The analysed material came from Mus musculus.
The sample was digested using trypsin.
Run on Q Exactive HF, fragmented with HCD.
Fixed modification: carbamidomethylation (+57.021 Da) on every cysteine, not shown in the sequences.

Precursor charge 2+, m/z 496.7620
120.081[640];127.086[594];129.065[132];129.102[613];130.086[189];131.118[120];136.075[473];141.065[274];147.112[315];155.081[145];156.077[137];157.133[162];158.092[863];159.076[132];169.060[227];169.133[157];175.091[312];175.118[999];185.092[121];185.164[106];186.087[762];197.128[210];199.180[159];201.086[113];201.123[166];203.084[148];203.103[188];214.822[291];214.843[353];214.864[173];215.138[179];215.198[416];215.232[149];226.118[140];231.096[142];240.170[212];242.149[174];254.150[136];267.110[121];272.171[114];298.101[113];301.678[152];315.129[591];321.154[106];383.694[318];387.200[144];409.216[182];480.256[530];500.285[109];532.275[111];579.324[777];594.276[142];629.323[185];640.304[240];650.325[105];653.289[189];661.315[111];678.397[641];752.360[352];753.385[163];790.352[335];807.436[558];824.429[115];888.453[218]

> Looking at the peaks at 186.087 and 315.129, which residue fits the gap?
The gap equals 129.042 and corresponds to glutamate (E), which has a residue mass of 129.043.

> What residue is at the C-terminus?
Arginine, symbol R.

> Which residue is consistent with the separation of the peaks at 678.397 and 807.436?
Taking the difference yields 129.039, in agreement with glutamate (E), residue mass 129.043.

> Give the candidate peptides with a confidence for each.
NAEVVAAYR
Chance of being right: 99%

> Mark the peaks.
immonium Y = 136.075, a2 = 158.092, b2-NH3 = 169.060, y1 = 175.118, b2 = 186.087, int. VAA = 242.149, b3-NH3 = 298.101, b3 = 315.129, y2-NH3 = 321.154, y3 = 409.216, y4 = 480.256, y5 = 579.324, y6 = 678.397, y7 = 807.436